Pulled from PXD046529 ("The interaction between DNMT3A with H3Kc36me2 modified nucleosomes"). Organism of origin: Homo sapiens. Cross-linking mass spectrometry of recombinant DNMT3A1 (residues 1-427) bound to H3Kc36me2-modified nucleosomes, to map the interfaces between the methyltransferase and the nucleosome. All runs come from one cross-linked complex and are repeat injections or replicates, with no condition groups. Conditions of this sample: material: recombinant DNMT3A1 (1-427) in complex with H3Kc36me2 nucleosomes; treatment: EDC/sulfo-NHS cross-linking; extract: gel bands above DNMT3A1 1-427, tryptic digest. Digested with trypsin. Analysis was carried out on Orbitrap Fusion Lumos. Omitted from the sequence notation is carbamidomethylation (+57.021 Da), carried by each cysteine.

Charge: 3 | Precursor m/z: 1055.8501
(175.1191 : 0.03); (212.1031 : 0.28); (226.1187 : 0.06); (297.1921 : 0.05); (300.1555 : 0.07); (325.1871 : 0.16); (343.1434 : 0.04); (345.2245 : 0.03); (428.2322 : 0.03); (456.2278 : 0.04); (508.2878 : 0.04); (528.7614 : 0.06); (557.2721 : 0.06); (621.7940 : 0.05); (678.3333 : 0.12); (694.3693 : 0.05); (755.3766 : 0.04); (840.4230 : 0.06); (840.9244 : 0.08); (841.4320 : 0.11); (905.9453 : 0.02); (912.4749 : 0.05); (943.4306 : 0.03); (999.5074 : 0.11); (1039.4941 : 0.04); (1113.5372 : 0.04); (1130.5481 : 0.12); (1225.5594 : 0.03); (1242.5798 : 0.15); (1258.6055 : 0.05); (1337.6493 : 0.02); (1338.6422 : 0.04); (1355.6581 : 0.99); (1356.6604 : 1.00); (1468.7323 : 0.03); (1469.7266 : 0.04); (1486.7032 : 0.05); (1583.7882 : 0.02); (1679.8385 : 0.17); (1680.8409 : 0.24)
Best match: IAATM[Oxidation]E[Dehydrated]NAQKGEIMPNIPQMSAFWYAVR
Probability correct: 0.45
Alternatives: IAAT[Dehydrated]M[Oxidation]ENAQKGEIMPNIPQMSAFWYAVR (confidence 0.35)
Observed mass: 3164.528 Da
Explained peaks under the best match: b13 13C 1356.6604, b13 1355.6581, internal PN 212.1031, y14 13C 1680.8409, y14 1679.8385, internal PNI 325.1871, b12 1242.5798, b13++ 678.3333, y9 1130.5481, y8 999.5074, y6 841.4320, y14++ 13C 840.9244, internal GEI 300.1555, y14++ 840.4230, b10++ 528.7614, internal PQ 226.1187, b11++ 557.2721, y7 912.4749, b12++ 621.7940, y10 1258.6055, y5 694.3693, b14 1486.7032, y4 508.2878, b13-NH3 1338.6422, y12 13C 1469.7266, internal IMPN 456.2278, b11 1113.5372, b10-NH3 1039.4941, internal MPN 343.1434, b12-NH3 1225.5594, y12 1468.7323, y1 175.1191, y3 345.2245, b17++ 905.9453, b13-H2O 1337.6493